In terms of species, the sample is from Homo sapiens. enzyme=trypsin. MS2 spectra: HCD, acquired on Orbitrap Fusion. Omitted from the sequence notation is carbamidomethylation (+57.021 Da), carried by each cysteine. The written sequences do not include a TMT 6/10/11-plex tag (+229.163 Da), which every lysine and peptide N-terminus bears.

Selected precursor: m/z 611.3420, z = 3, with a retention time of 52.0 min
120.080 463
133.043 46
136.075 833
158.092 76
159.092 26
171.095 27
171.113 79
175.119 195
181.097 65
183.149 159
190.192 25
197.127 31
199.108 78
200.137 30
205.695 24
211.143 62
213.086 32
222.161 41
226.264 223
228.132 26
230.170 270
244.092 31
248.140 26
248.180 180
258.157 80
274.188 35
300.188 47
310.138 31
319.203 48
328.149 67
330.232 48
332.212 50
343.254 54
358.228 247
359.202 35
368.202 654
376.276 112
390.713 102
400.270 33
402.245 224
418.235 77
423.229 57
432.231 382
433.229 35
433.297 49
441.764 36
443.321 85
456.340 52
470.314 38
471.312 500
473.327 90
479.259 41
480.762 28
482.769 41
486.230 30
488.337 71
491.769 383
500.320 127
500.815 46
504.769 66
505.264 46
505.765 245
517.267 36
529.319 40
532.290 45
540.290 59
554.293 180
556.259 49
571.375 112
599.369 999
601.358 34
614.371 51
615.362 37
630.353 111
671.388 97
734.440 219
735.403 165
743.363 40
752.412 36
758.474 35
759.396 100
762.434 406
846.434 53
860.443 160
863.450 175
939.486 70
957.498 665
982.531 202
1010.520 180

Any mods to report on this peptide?
Nope.

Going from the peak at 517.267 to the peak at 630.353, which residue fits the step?
Delta = 113.086; match: leucine or isoleucine (L/I) (residue mass 113.084).

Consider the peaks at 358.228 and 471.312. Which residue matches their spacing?
The two peaks differ by 113.084; this matches leucine or isoleucine (L/I), residue mass 113.084.

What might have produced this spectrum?
GAIQYIPTELDQVR
Chance of being right: 99%

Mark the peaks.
{"136.075": "imm(Y)", "158.092": "y1-NH3", "171.113": "int. PT-CO", "175.119": "y1", "181.097": "int. PT-H2O", "183.149": "int. IP-CO", "199.108": "int. PT", "200.137": "int. QV-CO", "211.143": "int. IP", "228.132": "int. QV", "230.170": "cleaved tag", "244.092": "int. DQ", "274.188": "y2", "310.138": "int. PTE-H2O", "328.149": "int. PTE", "330.232": "a2", "358.228": "b2", "402.245": "y3", "443.321": "a3", "471.312": "b3", "517.267": "y4", "556.259": "int. PTELD", "571.375": "a4", "599.369": "b4", "630.353": "y5", "734.440": "a5", "759.396": "y6", "762.434": "b5", "860.443": "y7", "939.486": "y8-H2O", "957.498": "y8"}

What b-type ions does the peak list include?
b2, b3, b4 and b5.